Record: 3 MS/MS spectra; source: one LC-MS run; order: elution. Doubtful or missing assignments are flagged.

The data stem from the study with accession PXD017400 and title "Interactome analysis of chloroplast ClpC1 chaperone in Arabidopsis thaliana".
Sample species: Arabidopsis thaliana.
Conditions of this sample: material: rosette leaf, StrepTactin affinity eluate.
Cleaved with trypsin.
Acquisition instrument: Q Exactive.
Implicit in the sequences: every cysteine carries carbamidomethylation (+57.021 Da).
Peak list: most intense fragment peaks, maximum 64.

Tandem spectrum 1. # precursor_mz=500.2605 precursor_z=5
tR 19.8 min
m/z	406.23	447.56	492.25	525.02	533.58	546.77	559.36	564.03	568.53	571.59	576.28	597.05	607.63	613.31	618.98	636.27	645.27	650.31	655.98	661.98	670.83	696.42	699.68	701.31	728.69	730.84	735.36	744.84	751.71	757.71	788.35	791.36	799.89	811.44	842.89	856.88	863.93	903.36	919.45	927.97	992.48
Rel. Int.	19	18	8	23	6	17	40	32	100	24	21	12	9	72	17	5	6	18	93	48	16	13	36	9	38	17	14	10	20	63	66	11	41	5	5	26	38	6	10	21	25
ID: IISSIEQKEESRGNDDHVTAIR (99%)
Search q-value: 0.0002
Residues the ladder does not order: S11-D15, V18-R22
Peak annotations: 559.36 (y5); 696.42 (y6); 811.44 (y7); 406.23 (y7++); 670.83 (y12++); 447.56 (y12+++); 735.36 (y13++); 799.89 (y14++); 533.58 (y14+++); 863.93 (y15++); 576.28 (y15+++); 927.97 (y16++); 618.98 (y16+++); 992.48 (y17++); 661.98 (y17+++); 699.68 (y18+++); 728.69 (y19+++); 757.71 (y20+++); 791.36 (y14-NH3++); 919.45 (y16-NH3++)

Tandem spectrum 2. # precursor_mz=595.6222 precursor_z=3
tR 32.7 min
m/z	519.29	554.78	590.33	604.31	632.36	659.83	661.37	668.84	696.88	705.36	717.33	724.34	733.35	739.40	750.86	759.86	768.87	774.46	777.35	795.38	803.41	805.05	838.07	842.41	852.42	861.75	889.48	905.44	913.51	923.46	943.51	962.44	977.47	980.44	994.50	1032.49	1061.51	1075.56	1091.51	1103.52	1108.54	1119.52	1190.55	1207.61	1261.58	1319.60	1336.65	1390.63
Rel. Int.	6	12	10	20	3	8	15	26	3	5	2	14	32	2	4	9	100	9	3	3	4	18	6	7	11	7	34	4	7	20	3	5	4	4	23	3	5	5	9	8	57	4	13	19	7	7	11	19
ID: TFAEEVNAAFRDSAEK (99%)
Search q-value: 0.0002
Residues the ladder does not order: R11-K16
Peak annotations: 705.36 (y6); 852.42 (y7); 923.46 (y8); 994.50 (y9); 1108.54 (y10); 554.78 (y10++); 1207.61 (y11); 604.31 (y11++); 1336.65 (y12); 668.84 (y12++); 733.35 (y13++); 768.87 (y14++); 842.41 (y15++); 905.44 (y8-H2O); 977.47 (y9-NH3); 1091.51 (y10-NH3); 659.83 (y12-H2O++); 724.34 (y13-H2O++); 759.86 (y14-H2O++)
Probably co-isolated: LWDLAAGVSTR/2 at m/z 594.82, with 519.29 (y5); 590.33 (y6); 661.37 (y7); 889.48 (y9); 1075.56 (y10)

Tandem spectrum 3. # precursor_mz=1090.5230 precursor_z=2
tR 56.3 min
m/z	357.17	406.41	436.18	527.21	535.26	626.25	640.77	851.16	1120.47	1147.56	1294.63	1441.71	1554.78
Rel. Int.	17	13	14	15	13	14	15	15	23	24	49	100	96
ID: (pyro)-QSAPCVLFFDELDSIATQR (60%)
Peak annotations: 1147.56 (y10); 1294.63 (y11); 1554.78 (y13)